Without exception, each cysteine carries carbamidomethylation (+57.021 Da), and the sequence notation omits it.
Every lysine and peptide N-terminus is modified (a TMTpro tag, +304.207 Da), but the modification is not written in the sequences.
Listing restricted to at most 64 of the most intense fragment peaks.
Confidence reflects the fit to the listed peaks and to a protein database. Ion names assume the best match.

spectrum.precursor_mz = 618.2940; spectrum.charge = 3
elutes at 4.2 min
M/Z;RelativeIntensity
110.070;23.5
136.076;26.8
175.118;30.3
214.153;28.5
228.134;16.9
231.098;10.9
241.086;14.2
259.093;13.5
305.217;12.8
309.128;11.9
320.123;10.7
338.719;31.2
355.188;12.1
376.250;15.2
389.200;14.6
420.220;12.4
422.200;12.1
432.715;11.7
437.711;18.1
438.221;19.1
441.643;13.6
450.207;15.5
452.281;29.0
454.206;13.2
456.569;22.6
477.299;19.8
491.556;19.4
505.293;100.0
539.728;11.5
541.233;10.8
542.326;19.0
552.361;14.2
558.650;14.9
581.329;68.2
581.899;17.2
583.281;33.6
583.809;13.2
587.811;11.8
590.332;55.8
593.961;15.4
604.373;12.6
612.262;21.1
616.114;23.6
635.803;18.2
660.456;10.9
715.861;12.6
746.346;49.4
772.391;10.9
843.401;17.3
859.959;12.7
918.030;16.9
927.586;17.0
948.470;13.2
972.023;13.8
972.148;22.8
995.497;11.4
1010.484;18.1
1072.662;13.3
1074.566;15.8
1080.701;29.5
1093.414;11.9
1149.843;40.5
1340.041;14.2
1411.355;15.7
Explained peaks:
175.118	y1 +R
420.220	y4 +SSA
583.281	y5 +Y
746.346	y6 +Y
843.401	y7 +P
422.200	y7²⁺
452.281	b1 +F
581.329	b2 +E
1010.484	b6
136.076	immonium Y
Matches:
#1 FEEEGNPYYSSAR, 99%
Modifications: only the fixed ones | Chemical formula: C76[13C]7H118N18[15N]2O28 | Calculated mass: 1851.8600 Da | Matched intensity: 23% | Bonds covered: 7 of 12 | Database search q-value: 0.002 | Taxon: Homo sapiens

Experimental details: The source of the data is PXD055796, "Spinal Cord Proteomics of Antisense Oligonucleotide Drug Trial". The biological material was derived from Homo sapiens. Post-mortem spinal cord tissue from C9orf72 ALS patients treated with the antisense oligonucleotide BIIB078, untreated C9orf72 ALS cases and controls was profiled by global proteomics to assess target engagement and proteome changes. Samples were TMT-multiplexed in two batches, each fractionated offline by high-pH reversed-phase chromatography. Proteins were proteolysed with trypsin. Instrument and fragmentation method: Orbitrap Astral, HCD.